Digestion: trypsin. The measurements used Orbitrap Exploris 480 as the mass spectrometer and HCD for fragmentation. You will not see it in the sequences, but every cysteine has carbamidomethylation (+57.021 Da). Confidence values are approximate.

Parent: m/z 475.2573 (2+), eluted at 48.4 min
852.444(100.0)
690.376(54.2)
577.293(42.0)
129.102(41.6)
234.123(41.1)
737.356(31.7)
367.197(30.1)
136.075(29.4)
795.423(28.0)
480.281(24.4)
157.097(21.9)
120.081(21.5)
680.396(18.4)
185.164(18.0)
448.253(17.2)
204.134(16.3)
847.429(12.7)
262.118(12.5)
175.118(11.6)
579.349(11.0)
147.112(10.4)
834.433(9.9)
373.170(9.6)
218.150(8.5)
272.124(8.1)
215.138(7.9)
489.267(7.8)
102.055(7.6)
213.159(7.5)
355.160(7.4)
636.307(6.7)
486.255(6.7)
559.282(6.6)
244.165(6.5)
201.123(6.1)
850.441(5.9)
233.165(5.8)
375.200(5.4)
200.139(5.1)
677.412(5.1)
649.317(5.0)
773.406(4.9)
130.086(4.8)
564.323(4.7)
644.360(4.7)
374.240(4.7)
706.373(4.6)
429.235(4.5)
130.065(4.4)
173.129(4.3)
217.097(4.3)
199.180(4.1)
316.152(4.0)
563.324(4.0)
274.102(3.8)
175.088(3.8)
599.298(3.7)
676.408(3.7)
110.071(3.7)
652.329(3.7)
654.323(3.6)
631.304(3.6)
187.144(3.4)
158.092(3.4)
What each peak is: 102.055 immonium E, 120.081 immonium F, 158.092 y1-NH3, 175.118 y1, 185.164 a2, 213.159 b2, 636.307 y5, 737.356 y6, 850.441 y7
Best candidate: VLTNEAFR [fairly high]
Mods: none
Chemical formula: C42H68N12O13
Calculated monoisotopic mass: 948.5029 Da
Explained intensity: 14%
Bond coverage: 4 of 7
Order taken from the database: N4-F7